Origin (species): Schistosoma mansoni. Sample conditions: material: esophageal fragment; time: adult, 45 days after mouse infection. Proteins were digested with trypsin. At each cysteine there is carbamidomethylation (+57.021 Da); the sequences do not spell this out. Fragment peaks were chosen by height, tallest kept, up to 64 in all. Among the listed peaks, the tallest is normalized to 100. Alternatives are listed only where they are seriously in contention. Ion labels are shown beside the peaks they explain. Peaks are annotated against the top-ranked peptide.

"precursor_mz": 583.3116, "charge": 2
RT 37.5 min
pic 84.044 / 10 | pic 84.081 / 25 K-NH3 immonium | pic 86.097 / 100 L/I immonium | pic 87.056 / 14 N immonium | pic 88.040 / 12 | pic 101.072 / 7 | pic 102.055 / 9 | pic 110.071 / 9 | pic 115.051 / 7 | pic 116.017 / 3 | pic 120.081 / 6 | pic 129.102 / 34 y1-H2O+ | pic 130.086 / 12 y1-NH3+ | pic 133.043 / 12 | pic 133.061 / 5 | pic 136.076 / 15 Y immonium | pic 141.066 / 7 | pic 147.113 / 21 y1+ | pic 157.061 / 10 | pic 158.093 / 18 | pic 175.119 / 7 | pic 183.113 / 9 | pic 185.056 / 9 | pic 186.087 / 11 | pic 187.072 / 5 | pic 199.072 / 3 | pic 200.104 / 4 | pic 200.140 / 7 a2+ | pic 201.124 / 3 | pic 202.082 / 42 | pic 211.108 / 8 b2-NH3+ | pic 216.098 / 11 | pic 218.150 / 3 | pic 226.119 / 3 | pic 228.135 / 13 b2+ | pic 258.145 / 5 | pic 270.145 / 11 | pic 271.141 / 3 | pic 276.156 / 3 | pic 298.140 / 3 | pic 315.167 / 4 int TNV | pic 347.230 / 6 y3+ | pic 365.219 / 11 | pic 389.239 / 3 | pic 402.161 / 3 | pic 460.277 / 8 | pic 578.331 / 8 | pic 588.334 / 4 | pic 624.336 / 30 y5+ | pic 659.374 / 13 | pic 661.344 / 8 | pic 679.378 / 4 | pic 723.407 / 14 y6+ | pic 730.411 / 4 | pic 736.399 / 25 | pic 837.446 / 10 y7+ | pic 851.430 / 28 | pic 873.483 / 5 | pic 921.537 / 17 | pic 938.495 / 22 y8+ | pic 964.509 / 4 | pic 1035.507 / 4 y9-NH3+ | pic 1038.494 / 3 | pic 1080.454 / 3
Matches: {"INTNVYNSLK": 0.90, "SNLNGTGGVFAK as its M+1 isotope": 0.05}
More than one peptide fits the precursor and some of the fragments.
Mods: none
Mass error: -4.5 ppm
Explained intensity: 46%
Cleavages seen: 6 of 9
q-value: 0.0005
From protein: Protein MEMO1 (G4V8U3)
Residues: 110-119
Protein's organism: Schistosoma mansoni
Stretches of unproven order: I1-N2, Y6-N7, S8-L9